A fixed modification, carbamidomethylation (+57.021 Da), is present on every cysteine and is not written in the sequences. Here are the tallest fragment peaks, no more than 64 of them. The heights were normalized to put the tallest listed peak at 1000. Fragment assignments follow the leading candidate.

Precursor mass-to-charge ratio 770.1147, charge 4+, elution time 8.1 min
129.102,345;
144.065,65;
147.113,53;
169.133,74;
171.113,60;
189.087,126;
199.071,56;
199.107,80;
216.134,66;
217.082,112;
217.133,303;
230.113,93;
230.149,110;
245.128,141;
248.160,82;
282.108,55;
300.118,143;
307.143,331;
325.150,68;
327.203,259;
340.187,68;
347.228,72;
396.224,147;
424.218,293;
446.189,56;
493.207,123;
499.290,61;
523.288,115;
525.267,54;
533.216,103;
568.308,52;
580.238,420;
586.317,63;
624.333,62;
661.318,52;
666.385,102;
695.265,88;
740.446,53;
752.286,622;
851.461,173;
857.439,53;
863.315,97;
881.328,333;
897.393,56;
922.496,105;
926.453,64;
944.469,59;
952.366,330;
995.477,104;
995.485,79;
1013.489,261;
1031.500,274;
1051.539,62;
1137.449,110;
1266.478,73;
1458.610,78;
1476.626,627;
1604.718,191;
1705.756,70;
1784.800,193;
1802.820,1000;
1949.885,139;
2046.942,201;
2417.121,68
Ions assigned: 147.113 [y1 +K] | 307.143 [y2 +C] | 493.207 [y4 +GE] | 580.238 [y5 +S] | 695.265 [y6 +D] | 752.286 [y7 +G] | 881.328 [y8 +E] | 952.366 [y9 +A] | 1137.449 [y11 +GQ] | 1266.478 [y12 +E] | 1476.626 [y14 +PL] | 1604.718 [y15 +K] | 1705.756 [y16 +T] | 1802.820 [y17 +P] | 1949.885 [y18 +F] | 2046.942 [y19 +P] | 2417.121 [y23] | 217.082 [b2 +DT] | 446.189 [b4 +TQ] | 533.216 [b5 +S] | 661.318 [b6 +K] | 857.439 [b8 +PV] | 944.469 [b9 +S] | 1031.500 [b10 +S] | 129.102 [y1-H2O] | 282.108 [y5-NH3^2] | 863.315 [y8-H2O] | 1458.610 [y14-H2O] | 1784.800 [y17-H2O] | 199.071 [b2-H2O] | 300.118 [b3-H2O] | 926.453 [b9-H2O] | 1013.489 [b10-H2O] | 189.087 [a2] | 171.113 [internal PT-CO] | 199.107 [internal PT] | 216.134 [internal SK] | 217.133 [internal PF-CO] | 230.113 [internal TQ] | 230.149 [internal TK] | 245.128 [internal PF] | 327.203 [internal PTK] | 340.187 [internal PLE] | 525.267 [internal PLEGQ] | 666.385 [internal PTKPLE]
Putative peptide: DTTQSKPVSSPFPTKPLEGQAEGDSGECK
How sure: very strong
Chemical formula: C129H205N35O50S
Calculated mass: 3076.4295 Da
Matched intensity: 82%
Bond coverage: 22 of 28
Measured neutral mass: 3076.430 Da
Residues the ladder does not order: D1-T2, T3-Q4, P7-V8, P16-L17, G19-Q20, G26-E27

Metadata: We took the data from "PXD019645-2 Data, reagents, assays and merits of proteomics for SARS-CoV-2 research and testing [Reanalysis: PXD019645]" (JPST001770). Proteins were subjected to digestion with trypsin. Mass spectrometer: Orbitrap Fusion Lumos.